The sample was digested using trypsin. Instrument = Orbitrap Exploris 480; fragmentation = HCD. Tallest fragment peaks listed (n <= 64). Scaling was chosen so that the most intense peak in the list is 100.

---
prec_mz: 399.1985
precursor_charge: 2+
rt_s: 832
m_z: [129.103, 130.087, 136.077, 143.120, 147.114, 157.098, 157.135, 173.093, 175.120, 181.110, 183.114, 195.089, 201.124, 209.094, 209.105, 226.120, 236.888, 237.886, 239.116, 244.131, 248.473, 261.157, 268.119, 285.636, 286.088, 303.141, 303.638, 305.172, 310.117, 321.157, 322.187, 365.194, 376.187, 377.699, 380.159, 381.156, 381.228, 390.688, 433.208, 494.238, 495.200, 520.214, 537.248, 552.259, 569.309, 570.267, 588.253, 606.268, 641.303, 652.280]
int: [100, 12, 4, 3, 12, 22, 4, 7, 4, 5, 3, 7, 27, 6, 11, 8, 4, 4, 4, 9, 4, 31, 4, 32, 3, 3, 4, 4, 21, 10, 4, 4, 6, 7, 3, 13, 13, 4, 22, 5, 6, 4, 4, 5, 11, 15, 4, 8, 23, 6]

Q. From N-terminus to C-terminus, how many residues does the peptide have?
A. It contains 7 residues.

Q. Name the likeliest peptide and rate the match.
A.
1. (+43.01)-IAHGDNK (90%)

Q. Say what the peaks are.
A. 147.114 y1; 261.157 y2; 376.187 y3; 433.208 y4; 570.267 y5; 285.636 y5++; 641.303 y6; 321.157 y6++; 157.098 b1; 365.194 b3; 537.248 b5; 130.087 y1-NH3; 244.131 y2-NH3; 552.259 y5-H2O; 129.103 a1; 390.688 precursor-NH3++; 181.110 int AH-CO; 195.089 int HG; 209.105 int AH; 310.117 int HGD; 381.156 int AHGD

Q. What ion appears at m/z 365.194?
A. It is b3 at m/z 365.194: the first 3 residues (IAH), charge 1+.